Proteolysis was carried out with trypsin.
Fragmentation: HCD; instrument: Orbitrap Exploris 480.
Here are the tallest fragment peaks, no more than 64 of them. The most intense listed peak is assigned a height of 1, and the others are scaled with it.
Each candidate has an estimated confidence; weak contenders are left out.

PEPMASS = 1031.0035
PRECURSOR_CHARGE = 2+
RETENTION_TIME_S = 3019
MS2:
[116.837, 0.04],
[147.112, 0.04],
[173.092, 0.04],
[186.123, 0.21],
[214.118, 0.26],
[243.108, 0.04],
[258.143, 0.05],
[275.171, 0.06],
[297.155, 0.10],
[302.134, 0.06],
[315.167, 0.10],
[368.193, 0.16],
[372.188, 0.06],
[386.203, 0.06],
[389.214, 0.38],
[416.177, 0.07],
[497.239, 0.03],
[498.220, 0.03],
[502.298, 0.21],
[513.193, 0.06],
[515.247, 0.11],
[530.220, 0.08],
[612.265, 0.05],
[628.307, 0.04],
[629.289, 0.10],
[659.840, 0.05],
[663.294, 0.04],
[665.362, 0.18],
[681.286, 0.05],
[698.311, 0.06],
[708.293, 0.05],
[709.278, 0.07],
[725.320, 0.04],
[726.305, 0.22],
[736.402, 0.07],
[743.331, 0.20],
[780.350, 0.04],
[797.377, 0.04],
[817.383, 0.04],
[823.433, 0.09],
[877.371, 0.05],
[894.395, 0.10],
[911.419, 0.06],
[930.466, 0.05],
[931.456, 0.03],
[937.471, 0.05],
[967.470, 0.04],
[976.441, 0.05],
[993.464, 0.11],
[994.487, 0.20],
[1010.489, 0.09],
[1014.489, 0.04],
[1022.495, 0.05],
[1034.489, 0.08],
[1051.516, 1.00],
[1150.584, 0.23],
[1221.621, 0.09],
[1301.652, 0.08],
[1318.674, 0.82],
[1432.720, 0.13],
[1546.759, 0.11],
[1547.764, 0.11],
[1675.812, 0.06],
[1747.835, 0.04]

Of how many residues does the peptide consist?
Peptide length = 20 residues.

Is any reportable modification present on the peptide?
Nope.

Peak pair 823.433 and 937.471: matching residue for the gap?
The spacing of 114.038 matches asparagine (N), whose residue mass is 114.043.

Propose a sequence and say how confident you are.
NVTAENNPAVGGNSAYINQK, 0.99

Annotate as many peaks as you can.
147.112 → y1
173.092 → int. TA
186.123 → a2
214.118 → b2
243.108 → int. NQ
258.143 → y2-NH3
275.171 → y2
297.155 → b3-H2O
302.134 → int. TAE
315.167 → b3
368.193 → b4-H2O
372.188 → y3-NH3
386.203 → b4
389.214 → y3
416.177 → int. TAEN
497.239 → b5-H2O
498.220 → b5-NH3
502.298 → y4
515.247 → b5
612.265 → b6-NH3
629.289 → b6
659.840 → y13++
665.362 → y5
725.320 → b7-H2O
726.305 → b7-NH3
736.402 → y6
743.331 → b7
823.433 → y7
894.395 → b9-NH3
911.419 → b9
937.471 → y8
993.464 → b10-NH3
994.487 → y9
1010.489 → b10
1022.495 → precursor-NH3++
1034.489 → y10-NH3
1051.516 → y10
1150.584 → y11
1221.621 → y12
1301.652 → y13-NH3
1318.674 → y13
1432.720 → y14
1546.759 → y15
1547.764 → y15 M+1
1675.812 → y16

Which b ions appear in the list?
b2, b3, b4, b5, b6, b7, b9 and b10.

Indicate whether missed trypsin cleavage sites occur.
No missed sites.